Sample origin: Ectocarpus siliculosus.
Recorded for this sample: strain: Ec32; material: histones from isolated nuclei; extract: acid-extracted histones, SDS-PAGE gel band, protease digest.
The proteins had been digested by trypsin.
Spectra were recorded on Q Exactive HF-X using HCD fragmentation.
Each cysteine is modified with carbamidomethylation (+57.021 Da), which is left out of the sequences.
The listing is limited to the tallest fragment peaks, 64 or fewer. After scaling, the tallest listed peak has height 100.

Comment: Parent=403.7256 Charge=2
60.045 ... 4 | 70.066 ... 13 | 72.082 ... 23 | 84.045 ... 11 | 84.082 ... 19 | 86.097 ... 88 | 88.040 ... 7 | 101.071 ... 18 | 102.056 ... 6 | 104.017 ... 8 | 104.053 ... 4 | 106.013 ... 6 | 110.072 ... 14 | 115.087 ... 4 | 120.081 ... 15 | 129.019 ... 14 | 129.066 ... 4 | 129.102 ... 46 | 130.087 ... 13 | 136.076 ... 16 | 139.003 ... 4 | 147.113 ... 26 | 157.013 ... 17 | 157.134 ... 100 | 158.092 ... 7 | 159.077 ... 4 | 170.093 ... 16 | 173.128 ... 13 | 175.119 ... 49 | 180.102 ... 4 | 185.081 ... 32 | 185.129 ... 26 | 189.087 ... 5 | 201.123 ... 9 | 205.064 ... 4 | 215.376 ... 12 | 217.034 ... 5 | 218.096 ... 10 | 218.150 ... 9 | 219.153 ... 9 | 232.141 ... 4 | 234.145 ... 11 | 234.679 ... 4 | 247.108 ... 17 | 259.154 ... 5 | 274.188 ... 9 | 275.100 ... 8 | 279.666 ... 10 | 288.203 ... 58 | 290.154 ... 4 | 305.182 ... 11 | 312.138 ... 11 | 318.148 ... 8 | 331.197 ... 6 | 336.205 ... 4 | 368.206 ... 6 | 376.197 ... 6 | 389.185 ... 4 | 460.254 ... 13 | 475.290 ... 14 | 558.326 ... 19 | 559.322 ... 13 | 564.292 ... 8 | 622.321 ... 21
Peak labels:
ion	m/z
y1	147.113
y2	234.145
y3	305.182
y5	475.290
y6	622.321
y7^2	368.206
b2	185.129
b4	389.185
y1-H2O	129.102
y1-NH3	130.087
y4-NH3^2	201.123
y6-CH4SO	558.326
y7-CH4SO^2	336.205
a2	157.134
internal IM(+15.99)G	318.148
immonium S	60.045
immonium K-NH3	84.082
immonium L/I	86.097
immonium M	104.053
First choice: AIM(+15.99)GLASK
Probability correct: 99%
Elemental formula: C34H63N9O11S
Theoretical neutral mass: 805.4368 Da
Precursor error: -0.2 ppm
Matched intensity: 45%
Backbone bonds with an ion: 7 of 7
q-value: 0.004
Protein: Predicted mitochondrial protein (Esi_0057_0051, D7G4I1)
Position in protein: 264-271
Species: Ectocarpus siliculosus
Measured neutral mass: 805.437 Da
Order taken from the database: none